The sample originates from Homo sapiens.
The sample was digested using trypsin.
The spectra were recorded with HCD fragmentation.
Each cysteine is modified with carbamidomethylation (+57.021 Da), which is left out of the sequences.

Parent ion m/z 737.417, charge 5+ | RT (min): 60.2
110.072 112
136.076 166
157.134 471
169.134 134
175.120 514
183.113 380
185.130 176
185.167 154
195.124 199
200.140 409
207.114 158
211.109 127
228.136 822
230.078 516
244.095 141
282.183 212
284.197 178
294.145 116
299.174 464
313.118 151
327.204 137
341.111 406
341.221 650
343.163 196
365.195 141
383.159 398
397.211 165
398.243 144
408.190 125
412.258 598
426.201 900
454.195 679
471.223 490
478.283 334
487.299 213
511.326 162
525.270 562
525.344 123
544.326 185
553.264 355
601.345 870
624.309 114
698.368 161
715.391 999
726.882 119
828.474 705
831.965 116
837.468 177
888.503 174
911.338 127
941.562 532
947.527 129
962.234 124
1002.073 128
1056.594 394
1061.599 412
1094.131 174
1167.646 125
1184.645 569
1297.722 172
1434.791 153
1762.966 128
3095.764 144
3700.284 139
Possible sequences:
1) YADVIIPRGADNLVAINLIVQHIQDILNGGPSKR: highly likely
Modified residues: none | Chemical formula: C164H272N48O48 | Explained intensity: 46% | Protein match: Uridine-cytidine kinase 2 (UCK2, Q9BZX2) | Residues: 203-236 | Observed mass: 3682.049 Da | Stretches of unproven order: Y1-A10, D11-Q21, Q24-D25, P31-K33
Fragment matches:
110.072 112 imm. H
136.076 166 imm. Y
157.134 471 ?
169.134 134 ?
175.120 514 y1
183.113 380 ?
185.130 176 ?
185.167 154 ?
195.124 199 ?
200.140 409 ?
207.114 158 a2
211.109 127 ?
228.136 822 ?
230.078 516 ?
244.095 141 int(GAD)
282.183 212 ?
284.197 178 int(LVA)
294.145 116 ?
299.174 464 int(AIN)
313.118 151 ?
327.204 137 int(NLV)
341.111 406 ?
341.221 650 int(INL)
343.163 196 int(DNL)
365.195 141 int(VQH)
383.159 398 ?
397.211 165 ?
398.243 144 int(NLVA)
408.190 125 ?
412.258 598 int(AINL)
426.201 900 ?
454.195 679 ?
471.223 490 ?
478.283 334 int(IVQH)
487.299 213 y4
511.326 162 ?
525.270 562 ?
525.344 123 ?
544.326 185 y5
553.264 355 ?
601.345 870 y6
624.309 114 ?
698.368 161 y7-17
715.391 999 y7
726.882 119 ?
828.474 705 y8
831.965 116 ?
837.468 177 ?
888.503 174 ?
911.338 127 ?
941.562 532 y9
947.527 129 ?
962.234 124 ?
1002.073 128 ?
1056.594 394 b10
1061.599 412 ?
1094.131 174 ?
1167.646 125 ?
1184.645 569 y11
1297.722 172 y12
1434.791 153 y13
1762.966 128 ?
3095.764 144 ?
3700.284 139 ?